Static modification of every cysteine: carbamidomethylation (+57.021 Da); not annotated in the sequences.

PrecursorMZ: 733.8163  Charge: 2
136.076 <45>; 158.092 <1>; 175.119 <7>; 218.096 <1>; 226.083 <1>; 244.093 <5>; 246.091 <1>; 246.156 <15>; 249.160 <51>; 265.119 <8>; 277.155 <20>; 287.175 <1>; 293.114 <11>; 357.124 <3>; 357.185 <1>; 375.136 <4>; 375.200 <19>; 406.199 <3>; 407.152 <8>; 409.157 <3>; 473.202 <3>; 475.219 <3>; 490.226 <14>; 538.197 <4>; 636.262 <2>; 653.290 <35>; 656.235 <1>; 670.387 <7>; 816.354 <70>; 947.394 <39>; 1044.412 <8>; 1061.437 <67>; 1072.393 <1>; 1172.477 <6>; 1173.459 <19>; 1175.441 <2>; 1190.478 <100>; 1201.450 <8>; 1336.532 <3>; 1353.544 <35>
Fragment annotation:
175.12  y1 +R
246.16  y2 +A
375.20  y3 +E
490.23  y4 +D
653.29  y5 +Y
816.35  y6 +Y
947.39  y7 +M
1061.44  y8 +N
1190.48  y9 +E
1353.54  y10 +Y
277.16  b2 +IY
406.20  b3 +E
158.09  y1-NH3
357.19  y3-H2O
473.20  y4-NH3
636.26  y5-NH3
1044.41  y8-NH3
1172.48  y9-H2O
1173.46  y9-NH3
249.16  a2
218.10  internal NM-CO
226.08  internal EN-H2O
244.09  internal EN
246.09  internal NM
265.12  internal YE-CO
293.11  internal YE
357.12  internal ENM-H2O
375.14  internal ENM
409.16  internal NMY
538.20  internal YENM
136.08  immonium Y
Possible sequences: {"IYENMYYDEAR": "99%"}
Mods: none | Elemental formula: C65H91N15O22S | Calculated monoisotopic mass: 1465.6184 Da | Intensity explained: 94% | Backbone bonds with an ion: 10 of 10 | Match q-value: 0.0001 | Neutral mass: 1465.618 Da

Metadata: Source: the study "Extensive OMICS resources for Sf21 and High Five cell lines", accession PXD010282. Organisms in this study: Spodoptera frugiperda and Trichoplusia ni. Sample conditions: strain: High Five; material: cells; extract: tryptic peptides, high pH reversed-phase prefractionated; method: MaxQuant Andromeda peak list, HCD FTMS. Protease for the digest: trypsin. These are deconvoluted peaks, so an ion of higher charge, the precursor included, can appear at its 1+ m/z.